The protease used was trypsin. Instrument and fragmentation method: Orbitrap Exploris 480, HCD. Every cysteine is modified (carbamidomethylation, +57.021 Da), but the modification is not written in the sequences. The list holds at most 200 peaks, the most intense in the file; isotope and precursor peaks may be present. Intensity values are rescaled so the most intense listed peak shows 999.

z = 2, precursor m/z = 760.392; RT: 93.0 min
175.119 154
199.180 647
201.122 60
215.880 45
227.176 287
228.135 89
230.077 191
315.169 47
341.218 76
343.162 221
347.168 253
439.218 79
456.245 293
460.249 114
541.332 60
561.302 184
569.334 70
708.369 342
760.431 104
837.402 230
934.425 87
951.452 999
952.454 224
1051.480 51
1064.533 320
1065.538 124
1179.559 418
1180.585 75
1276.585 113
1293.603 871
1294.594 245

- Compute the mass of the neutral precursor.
  1518.769 Da, obtained as 2 × (m/z − 1.00728).

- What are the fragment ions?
  175.119 = y1 | 347.168 = y3 | 460.249 = y4 | 561.302 = y5 | 708.369 = y6 | 837.402 = y7 | 951.452 = y8 | 1064.533 = y9 | 1179.559 = y10 | 1293.603 = y11 | 227.176 = b2 | 341.218 = b3 | 456.245 = b4 | 569.334 = b5 | 934.425 = y8-NH3 | 1276.585 = y11-NH3 | 439.218 = b4-NH3 | 199.180 = a2 | 541.332 = a5 | 228.135 = int. LN | 230.077 = int. ND | 343.162 = int. LND | 952.454 = y8 iso1 | 1065.538 = y9 iso1

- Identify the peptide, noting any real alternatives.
  1. LLNDINEFTIGDR, 99%

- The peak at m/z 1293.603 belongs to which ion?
  The peak at m/z 1293.603 is assigned to y11, which represents the last 11 residues (NDINEFTIGDR), charge 1+.

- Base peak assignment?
  You are looking at y8 at m/z 951.452, which corresponds to the last 8 residues (NEFTIGDR), charge 1+.

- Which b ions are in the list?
  b2, b3, b4 and b5.